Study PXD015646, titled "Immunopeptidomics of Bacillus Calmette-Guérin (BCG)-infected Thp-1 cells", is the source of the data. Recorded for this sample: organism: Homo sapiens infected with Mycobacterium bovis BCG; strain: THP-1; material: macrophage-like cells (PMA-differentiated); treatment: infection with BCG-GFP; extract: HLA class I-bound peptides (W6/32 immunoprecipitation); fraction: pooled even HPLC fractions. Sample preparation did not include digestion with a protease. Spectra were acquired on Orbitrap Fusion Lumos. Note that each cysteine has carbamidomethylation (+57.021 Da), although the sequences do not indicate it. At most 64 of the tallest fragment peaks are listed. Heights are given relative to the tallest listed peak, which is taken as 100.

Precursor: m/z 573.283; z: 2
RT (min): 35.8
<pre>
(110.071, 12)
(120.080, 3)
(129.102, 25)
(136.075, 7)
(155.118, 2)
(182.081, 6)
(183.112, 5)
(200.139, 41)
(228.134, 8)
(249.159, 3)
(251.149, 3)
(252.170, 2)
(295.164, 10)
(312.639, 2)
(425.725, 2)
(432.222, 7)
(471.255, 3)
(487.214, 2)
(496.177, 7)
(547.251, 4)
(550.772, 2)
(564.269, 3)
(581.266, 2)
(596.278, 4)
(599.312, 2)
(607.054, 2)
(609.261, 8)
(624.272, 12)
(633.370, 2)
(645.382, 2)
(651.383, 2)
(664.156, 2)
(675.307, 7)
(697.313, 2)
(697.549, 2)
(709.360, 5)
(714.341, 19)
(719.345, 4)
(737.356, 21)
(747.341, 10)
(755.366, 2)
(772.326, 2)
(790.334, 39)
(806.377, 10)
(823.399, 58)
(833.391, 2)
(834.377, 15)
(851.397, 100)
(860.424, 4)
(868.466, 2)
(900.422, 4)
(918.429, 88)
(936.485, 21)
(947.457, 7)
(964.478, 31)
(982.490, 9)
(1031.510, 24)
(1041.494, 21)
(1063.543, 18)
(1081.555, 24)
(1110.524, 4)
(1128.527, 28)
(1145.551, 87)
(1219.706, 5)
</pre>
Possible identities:
1) NLKDQDHLY (confidence 0.99)
Elemental formula: C50H76N14O17 | Calculated monoisotopic mass: 1144.5513 Da | Intensity explained: 71% | Bond coverage: 8 of 8 | Source protein: F-box only protein 30 (FBXO30, Q8TB52) | Protein positions: 232-240 | Order not fixed by the main ion series: none
Assignments: 182.081 [y1], 295.164 [y2], 432.222 [y3], 547.251 [y4], 675.307 [y5], 790.334 [y6], 918.429 [y7], 1031.510 [y8], 228.134 [b2], 471.255 [b4], 599.312 [b5], 714.341 [b6], 851.397 [b7], 964.478 [b8], 772.326 [y6-H2O], 900.422 [y7-H2O], 697.313 [b6-NH3], 833.391 [b7-H2O], 834.377 [b7-NH3], 947.457 [b8-NH3], 200.139 [a2], 823.399 [a7], 936.485 [a8], 1145.551 [p], 251.149 [int(HL)], 487.214 [int(KDQD)], 496.177 [int(DQDH)], 110.071 [H immonium], 136.075 [Y immonium]